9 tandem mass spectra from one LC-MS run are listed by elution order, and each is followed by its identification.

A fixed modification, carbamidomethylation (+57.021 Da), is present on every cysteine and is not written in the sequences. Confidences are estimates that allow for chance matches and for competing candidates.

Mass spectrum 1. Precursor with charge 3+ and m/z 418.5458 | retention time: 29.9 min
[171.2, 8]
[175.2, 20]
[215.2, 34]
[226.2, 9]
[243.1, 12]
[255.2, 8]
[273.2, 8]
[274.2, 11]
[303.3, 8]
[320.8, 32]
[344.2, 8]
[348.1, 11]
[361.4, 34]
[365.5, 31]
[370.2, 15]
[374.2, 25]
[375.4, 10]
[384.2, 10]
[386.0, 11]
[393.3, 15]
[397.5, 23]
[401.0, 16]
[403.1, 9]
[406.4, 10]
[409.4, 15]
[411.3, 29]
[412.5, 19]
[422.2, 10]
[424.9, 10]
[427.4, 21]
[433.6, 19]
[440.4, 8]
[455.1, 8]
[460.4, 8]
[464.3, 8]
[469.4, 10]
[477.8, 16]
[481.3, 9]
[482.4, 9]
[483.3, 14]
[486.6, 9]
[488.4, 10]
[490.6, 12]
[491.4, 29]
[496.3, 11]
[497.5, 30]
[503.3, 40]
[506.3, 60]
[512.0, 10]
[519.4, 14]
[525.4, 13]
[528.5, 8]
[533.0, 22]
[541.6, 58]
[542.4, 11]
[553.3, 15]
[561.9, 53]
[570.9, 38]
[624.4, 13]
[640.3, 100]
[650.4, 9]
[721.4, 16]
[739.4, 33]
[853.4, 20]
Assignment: LEGTNVHEAQR [almost certain]
Assigned peaks: 175.2 -> y1+, 303.3 -> y2+, 374.2 -> y3+, 503.3 -> y4+, 640.3 -> y5+, 320.8 -> y5++, 739.4 -> y6+, 370.2 -> y6++, 853.4 -> y7+, 427.4 -> y7++, 477.8 -> y8++, 506.3 -> y9++, 570.9 -> y10++, 243.1 -> b2+, 215.2 -> a2+

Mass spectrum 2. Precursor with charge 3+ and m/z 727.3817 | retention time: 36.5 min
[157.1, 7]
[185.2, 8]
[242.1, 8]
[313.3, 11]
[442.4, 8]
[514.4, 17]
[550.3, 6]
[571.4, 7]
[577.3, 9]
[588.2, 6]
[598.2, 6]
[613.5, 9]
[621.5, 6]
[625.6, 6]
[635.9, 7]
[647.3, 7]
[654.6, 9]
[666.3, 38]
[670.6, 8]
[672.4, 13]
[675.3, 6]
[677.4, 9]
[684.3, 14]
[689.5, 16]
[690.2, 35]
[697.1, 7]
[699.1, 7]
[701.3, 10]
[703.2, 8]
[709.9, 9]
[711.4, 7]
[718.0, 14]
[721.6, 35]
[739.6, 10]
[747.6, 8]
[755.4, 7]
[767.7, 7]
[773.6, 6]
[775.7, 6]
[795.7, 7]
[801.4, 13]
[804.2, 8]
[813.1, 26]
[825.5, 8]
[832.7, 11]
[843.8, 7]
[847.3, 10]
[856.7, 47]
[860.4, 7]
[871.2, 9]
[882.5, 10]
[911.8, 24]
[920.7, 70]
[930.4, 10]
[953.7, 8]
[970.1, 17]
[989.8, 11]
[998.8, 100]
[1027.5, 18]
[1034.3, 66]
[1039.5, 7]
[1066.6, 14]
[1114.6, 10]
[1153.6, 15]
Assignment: IAGVQSPREKSPEETEAPVR [almost certain]
Assigned peaks: 442.4 -> y4+, 571.4 -> y5+, 672.4 -> y6+, 801.4 -> y7+, 930.4 -> y8+, 1027.5 -> y9+, 514.4 -> y9++, 1114.6 -> y10+, 813.1 -> y14++, 856.7 -> y15++, 920.7 -> y16++, 970.1 -> y17++, 998.8 -> y18++, 666.3 -> y18+++, 1034.3 -> y19++, 185.2 -> b2+, 242.1 -> b3+, 1066.6 -> b10+, 1153.6 -> b11+, 577.3 -> b11++, 690.2 -> b13++, 677.4 -> y12-H2O++, 989.8 -> y18-H2O++, 721.6 -> p-H2O+++

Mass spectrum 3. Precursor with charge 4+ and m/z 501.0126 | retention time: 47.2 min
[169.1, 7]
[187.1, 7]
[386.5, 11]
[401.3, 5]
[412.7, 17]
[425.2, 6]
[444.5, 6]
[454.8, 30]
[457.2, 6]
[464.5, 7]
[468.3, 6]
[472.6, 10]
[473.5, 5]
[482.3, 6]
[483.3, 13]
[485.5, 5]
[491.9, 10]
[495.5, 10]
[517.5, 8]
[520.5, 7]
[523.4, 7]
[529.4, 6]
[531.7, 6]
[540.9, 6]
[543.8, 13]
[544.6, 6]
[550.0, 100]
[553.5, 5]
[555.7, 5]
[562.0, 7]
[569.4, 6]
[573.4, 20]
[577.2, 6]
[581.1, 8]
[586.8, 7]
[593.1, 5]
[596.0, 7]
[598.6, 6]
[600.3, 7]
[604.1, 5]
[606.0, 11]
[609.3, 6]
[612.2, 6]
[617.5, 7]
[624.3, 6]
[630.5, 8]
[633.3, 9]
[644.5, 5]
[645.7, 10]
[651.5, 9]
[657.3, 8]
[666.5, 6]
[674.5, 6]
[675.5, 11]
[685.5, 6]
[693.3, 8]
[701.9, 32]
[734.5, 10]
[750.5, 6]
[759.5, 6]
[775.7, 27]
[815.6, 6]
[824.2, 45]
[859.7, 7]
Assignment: ADPAPFTSDRGSVFKHLR [almost certain]
Assigned peaks: 425.2 -> y3+, 553.5 -> y4+, 472.6 -> y8++, 701.9 -> y12++, 775.7 -> y13++, 824.2 -> y14++, 859.7 -> y15++, 573.4 -> y15+++, 606.0 -> y16+++, 187.1 -> b2+, 581.1 -> b6-H2O+, 651.5 -> b13++ or y11++

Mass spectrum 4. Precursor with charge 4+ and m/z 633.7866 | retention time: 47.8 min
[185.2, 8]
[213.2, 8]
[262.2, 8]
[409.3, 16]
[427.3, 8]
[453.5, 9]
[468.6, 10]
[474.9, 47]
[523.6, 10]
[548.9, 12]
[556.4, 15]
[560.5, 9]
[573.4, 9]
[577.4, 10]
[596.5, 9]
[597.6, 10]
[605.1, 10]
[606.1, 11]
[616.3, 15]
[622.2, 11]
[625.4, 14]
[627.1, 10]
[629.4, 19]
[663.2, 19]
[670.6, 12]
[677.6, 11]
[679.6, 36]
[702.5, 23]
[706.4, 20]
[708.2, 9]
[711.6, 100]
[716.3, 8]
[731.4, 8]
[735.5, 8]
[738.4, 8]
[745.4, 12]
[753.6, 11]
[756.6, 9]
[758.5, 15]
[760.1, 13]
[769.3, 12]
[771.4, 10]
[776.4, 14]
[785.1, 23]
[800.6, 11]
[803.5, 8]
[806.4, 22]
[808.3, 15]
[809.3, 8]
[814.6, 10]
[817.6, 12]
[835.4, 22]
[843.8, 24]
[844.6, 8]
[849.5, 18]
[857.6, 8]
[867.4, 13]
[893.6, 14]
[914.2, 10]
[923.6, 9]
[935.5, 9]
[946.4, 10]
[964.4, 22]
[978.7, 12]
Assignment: M(ox)NFPAEEEFPDLTKHNNHM(ox)AK [almost certain]
Assigned peaks: 616.3 -> y5+, 867.4 -> y7+, 548.9 -> y9++, 711.6 -> y12++, 474.9 -> y12+++, 785.1 -> y13++, 849.5 -> y14++, 914.2 -> y15++, 978.7 -> y16++, 262.2 -> b2+, 409.3 -> b3+, 577.4 -> b5+, 706.4 -> b6+, 835.4 -> b7+, 964.4 -> b8+, 769.3 -> b13++, 629.4 -> p-H2O++++

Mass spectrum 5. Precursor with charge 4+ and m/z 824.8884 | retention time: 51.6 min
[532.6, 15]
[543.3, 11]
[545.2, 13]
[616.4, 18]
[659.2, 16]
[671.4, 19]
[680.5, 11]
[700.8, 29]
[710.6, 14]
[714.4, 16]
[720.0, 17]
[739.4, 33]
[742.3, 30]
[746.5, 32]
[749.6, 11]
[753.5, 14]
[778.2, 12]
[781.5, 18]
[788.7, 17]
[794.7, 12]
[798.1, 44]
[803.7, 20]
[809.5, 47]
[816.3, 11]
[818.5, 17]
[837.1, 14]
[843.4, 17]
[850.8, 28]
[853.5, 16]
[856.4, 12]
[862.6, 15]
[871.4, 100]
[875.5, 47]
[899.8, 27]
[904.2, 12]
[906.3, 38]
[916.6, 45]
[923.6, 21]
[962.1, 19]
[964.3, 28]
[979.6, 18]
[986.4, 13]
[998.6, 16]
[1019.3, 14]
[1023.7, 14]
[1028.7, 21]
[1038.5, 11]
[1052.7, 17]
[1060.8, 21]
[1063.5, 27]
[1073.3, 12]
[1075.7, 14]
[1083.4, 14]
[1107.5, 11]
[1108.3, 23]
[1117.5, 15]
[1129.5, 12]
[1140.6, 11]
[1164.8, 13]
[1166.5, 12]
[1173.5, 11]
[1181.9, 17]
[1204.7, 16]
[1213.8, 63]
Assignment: QREEQAEPDGTEDADKSAYLM(ox)GLNSADLVK [almost certain]
Assigned peaks: 545.2 -> y5+, 746.5 -> y7+, 916.6 -> y9+, 1063.5 -> y10+, 906.3 -> y17++, 964.3 -> y18++, 1028.7 -> y19++, 1107.5 -> y21++, 1213.8 -> y23++, 809.5 -> y23+++, 543.3 -> b4+, 671.4 -> b5+, 742.3 -> b6+, 871.4 -> b7+, 1140.6 -> b10+, 979.6 -> b18++, 1117.5 -> b20++, 853.5 -> b7-H2O+, 843.4 -> a7+

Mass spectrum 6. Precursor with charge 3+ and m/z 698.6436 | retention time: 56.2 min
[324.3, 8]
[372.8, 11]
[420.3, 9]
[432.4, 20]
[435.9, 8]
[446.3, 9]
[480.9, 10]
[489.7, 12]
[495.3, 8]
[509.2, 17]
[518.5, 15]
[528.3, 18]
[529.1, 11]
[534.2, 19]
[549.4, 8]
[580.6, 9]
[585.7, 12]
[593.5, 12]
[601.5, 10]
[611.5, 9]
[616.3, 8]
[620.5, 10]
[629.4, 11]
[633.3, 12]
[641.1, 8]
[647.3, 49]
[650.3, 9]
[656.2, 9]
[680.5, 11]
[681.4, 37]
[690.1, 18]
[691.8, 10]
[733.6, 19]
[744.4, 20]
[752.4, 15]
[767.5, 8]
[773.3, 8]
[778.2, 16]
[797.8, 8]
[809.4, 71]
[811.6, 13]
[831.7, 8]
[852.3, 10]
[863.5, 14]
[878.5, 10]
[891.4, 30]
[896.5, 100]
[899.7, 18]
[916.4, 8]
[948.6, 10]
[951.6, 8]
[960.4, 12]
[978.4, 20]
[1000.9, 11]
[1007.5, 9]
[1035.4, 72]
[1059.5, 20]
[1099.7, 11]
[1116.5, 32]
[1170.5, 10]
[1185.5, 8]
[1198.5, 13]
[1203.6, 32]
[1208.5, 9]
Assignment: CTRNDPFSGYSGAFNCLK [almost certain]
Assigned peaks: 420.3 -> y3+, 534.2 -> y4+, 681.4 -> y5+, 752.4 -> y6+, 809.4 -> y7+, 896.5 -> y8+, 1059.5 -> y9+, 1116.5 -> y10+, 1203.6 -> y11+, 647.3 -> b5+, 324.3 -> b5++, 744.4 -> b6+, 372.8 -> b6++, 891.4 -> b7+, 446.3 -> b7++, 978.4 -> b8+, 489.7 -> b8++, 1035.4 -> b9+, 518.5 -> b9++, 1198.5 -> b10+, 878.5 -> y8-H2O+, 1185.5 -> y11-H2O+, 960.4 -> b8-H2O+

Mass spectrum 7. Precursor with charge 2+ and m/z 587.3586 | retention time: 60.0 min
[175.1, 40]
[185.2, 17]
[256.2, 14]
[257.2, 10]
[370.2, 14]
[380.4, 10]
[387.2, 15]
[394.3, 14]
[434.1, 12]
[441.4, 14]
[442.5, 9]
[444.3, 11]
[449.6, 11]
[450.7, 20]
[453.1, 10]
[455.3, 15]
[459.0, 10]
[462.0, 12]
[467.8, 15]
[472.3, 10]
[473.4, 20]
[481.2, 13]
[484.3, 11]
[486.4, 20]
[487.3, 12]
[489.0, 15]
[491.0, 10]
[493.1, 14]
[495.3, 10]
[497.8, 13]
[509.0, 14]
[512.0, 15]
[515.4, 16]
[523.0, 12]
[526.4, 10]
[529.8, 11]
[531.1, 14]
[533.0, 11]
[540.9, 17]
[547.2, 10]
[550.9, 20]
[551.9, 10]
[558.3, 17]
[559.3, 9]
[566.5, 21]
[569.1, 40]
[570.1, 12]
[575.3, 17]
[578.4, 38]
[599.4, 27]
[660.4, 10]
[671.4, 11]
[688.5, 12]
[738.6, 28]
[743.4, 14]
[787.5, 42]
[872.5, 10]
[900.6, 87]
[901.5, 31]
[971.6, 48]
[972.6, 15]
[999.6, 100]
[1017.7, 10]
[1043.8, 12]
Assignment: (ac)-AAAYRLVLVR [almost certain]
Assigned peaks: 175.1 -> y1+, 387.2 -> y3+, 486.4 -> y4+, 599.4 -> y5+, 531.1 -> y9++, 185.2 -> b2+, 256.2 -> b3+, 575.3 -> b5+, 688.5 -> b6+, 787.5 -> b7+, 900.6 -> b8+, 999.6 -> b9+, 370.2 -> y3-NH3+, 558.3 -> b5-NH3+, 660.4 -> a6+, 971.6 -> a9+ or y8-H2O+, 578.4 -> p-H2O++, 901.5 -> b8+ isotope

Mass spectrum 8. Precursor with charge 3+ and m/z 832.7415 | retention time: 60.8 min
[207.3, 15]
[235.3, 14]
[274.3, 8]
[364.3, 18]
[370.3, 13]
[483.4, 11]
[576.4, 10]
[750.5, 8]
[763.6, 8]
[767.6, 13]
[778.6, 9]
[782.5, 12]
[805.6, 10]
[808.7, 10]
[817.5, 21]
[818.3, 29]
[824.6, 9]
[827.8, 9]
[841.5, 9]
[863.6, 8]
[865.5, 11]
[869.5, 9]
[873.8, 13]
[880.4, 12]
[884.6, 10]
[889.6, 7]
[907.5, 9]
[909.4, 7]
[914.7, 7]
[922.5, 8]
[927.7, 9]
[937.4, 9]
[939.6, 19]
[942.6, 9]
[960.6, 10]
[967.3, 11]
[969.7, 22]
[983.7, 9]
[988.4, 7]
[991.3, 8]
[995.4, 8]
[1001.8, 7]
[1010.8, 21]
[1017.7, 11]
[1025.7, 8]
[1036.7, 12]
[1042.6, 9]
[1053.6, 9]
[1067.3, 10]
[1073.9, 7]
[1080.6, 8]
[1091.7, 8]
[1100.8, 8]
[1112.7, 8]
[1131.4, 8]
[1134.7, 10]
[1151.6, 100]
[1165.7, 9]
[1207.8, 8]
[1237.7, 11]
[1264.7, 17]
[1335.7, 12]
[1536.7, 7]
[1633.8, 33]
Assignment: SFEISGEIPSNALPDGDFKMSVR [almost certain]
Assigned peaks: 274.3 -> y2+, 767.6 -> y6+, 939.6 -> y8+, 1151.6 -> y10+, 576.4 -> y10++, 1264.7 -> y11+, 1335.7 -> y12+, 1536.7 -> y14+, 1633.8 -> y15+, 817.5 -> y15++, 967.3 -> y18++, 1010.8 -> y19++, 1067.3 -> y20++, 1131.4 -> y21++, 235.3 -> b2+, 364.3 -> b3+, 863.6 -> b8+, 960.6 -> b9+, 922.5 -> y8-NH3+, 1001.8 -> y19-H2O++, 942.6 -> b9-H2O+, 865.5 -> b17++ or y7-NH3+

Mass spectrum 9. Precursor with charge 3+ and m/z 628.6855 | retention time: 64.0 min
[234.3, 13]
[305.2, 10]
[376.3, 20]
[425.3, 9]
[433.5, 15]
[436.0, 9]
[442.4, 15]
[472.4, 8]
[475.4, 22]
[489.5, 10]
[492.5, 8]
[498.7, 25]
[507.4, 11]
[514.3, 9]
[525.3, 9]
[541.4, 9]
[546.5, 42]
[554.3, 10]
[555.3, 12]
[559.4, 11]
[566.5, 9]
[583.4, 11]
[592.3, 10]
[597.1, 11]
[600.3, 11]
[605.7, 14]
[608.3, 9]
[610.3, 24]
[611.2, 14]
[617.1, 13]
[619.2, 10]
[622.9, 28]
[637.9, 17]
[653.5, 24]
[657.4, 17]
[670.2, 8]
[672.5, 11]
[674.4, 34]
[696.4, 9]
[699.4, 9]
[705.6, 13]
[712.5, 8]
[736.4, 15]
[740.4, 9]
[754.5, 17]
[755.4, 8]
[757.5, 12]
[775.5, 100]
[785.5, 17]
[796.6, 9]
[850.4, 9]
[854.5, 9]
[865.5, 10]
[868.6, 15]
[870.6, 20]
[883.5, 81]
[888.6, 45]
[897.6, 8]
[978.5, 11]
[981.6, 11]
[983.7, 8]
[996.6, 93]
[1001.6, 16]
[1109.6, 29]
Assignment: KPSGPSVTELLTQAVAASK [almost certain]
Assigned peaks: 305.2 -> y3+, 376.3 -> y4+, 475.4 -> y5+, 546.5 -> y6+, 674.4 -> y7+, 775.5 -> y8+, 888.6 -> y9+, 1001.6 -> y10+, 554.3 -> b6+, 653.5 -> b7+, 754.5 -> b8+, 883.5 -> b9+, 442.4 -> b9++, 996.6 -> b10+, 1109.6 -> b11+, 555.3 -> b11++, 705.6 -> b14++, 757.5 -> y8-H2O+, 736.4 -> b8-H2O+, 865.5 -> b9-H2O+, 597.1 -> b12-H2O++, 234.3 -> y2+ or b5++, 622.9 -> p-H2O+++, 755.4 -> b8+ isotope

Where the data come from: The sample is from Pogona vitticeps. Protease used: trypsin. Spectrometer: Orbitrap Fusion Lumos. Fragment tolerance: 0.5 m/z.